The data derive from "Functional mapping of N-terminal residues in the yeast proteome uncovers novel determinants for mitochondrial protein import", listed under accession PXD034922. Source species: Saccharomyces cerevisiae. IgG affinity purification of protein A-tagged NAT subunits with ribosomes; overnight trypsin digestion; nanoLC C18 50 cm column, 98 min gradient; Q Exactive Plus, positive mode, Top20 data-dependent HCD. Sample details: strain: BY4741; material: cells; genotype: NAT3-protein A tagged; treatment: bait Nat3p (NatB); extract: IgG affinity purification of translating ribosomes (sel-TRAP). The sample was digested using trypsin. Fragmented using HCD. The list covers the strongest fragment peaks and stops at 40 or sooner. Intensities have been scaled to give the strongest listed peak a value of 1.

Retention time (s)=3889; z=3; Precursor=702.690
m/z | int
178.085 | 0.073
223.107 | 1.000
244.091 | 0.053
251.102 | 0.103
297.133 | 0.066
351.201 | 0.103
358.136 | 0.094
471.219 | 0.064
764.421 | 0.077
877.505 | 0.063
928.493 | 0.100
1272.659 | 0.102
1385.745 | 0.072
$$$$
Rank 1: SYNENLLEEHLNSLVGFK
Assignment confidence: 0.90
PTMs: none; Elemental formula: C94H144N24O31; Calculated mass: 2105.0429 Da; Explained intensity: 93%; Bond coverage: 6 of 17; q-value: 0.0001; Order taken from the database: S1-Y2, N3-L6, E8-H10, N12-V15, G16-K18
Labelled peaks: 223.107 is a2 | 251.102 is b2 | 351.201 is y3 | 1272.659 is y11 | 928.493 is y16^2 | 358.136 is int NEN | 764.421 is y7 | 1385.745 is y12 | 471.219 is int NENL | 877.505 is y8 | 244.091 is int NE